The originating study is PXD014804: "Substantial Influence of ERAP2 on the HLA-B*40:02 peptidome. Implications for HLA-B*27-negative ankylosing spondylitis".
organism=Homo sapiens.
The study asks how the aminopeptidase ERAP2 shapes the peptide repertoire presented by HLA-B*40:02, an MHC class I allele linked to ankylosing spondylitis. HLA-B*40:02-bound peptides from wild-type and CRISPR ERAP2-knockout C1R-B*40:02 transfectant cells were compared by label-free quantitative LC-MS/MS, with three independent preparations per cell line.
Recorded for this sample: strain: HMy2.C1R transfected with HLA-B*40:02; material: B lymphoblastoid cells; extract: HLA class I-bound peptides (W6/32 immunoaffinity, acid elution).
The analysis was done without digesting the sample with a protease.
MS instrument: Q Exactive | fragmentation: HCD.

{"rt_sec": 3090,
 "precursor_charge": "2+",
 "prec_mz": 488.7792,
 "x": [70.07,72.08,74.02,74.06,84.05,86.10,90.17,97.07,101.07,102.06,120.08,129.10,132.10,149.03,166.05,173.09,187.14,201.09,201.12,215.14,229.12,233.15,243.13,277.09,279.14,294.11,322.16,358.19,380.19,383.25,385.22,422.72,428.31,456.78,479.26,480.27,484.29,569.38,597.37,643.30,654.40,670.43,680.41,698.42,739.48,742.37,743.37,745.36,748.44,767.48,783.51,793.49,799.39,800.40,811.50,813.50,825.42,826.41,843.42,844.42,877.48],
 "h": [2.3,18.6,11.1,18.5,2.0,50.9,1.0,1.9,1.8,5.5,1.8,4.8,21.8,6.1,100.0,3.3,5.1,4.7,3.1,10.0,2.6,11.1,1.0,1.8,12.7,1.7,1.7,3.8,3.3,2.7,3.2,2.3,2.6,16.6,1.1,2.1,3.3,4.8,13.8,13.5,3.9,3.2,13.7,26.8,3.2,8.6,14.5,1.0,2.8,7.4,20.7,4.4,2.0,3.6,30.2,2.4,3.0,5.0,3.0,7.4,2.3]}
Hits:
- VERVITIM[Oxidation] | firm, 99%
Elemental formula: C42H77N11O13S
Precursor error: +1.6 ppm
From protein: Small ribosomal subunit protein uS13 (RPS18, P62269)
Location: 64-71
Neutral mass: 975.544 Da
Residues the ladder does not order: none
Ion assignments: 166.05 [y1] | 86.10 [immonium L/I] | 811.50 [b7] | 698.42 [b6] | 783.51 [a7] | 72.08 [immonium V] | 74.06 [immonium T] | 456.78 [p-64(2+)] | 597.37 [b5] | 680.41 [b6-18] | 279.14 [y2] | 215.14 [y2-64] | 102.06 [immonium E] | 569.38 [a5] | 793.49 [b7-18] | 484.29 [b4] | 380.19 [y3] | 670.43 [a6] | 385.22 [b3] | 201.12 [a2] | 748.44 [y6] | 229.12 [b2] | 877.48 [y7] | 480.27 [p-17(2+)] | 84.05 [immonium E-18]